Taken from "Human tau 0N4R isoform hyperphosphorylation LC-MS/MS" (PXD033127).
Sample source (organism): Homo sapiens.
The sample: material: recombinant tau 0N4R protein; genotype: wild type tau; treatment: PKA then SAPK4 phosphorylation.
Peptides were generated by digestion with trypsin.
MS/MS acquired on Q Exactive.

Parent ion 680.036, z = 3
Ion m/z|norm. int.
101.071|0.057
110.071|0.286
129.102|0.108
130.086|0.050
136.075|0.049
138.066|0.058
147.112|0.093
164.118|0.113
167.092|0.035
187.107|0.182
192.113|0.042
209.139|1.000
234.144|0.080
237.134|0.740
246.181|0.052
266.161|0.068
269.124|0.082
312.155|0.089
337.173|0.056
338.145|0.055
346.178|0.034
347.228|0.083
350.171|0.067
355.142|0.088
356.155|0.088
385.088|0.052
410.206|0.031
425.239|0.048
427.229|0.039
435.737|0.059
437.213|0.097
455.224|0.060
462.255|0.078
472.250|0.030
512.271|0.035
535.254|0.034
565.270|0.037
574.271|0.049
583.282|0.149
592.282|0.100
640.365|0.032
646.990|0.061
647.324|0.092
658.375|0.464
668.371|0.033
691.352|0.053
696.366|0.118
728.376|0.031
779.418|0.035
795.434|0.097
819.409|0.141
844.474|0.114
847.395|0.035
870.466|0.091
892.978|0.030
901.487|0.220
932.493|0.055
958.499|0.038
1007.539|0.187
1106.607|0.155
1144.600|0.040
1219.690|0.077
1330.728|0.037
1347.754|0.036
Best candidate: HVPGGGSVQIVYK[+58.0055]PVDLSK 75%
Precursor neutral mass: 2037.086 Da
Ion assignments: a2 at 209.139, b2 at 237.134, y6 at 658.375, imm H at 110.071, y17^2 at 901.487, y8 at 1007.539, int(SV) at 187.107, y9 at 1106.607, b9 at 819.409, y7 at 844.474, y1-H2O at 129.102, b7 at 592.282, y1 at 147.112, int(PVD) at 312.155, int(PGGGS) at 356.155, y3 at 347.228, int(PGGG) at 269.124, y2 at 234.144, y4 at 462.255, y10 at 1219.690, int(YK[+58.0055]) at 350.171, int(PGGGSV) at 455.224, imm Q at 101.071, b8-H2O^2 at 337.173, b10 at 932.493, b8 at 691.352, y1-NH3 at 130.086, b7-H2O at 574.271, imm Y at 136.075, int(PVDL) at 425.239, y11-NH3 at 1330.728, y11 at 1347.754, int(PVDLS) at 512.271, b8^2 at 346.178, y6-H2O at 640.365, b9^2 at 410.206, y17-NH3^2 at 892.978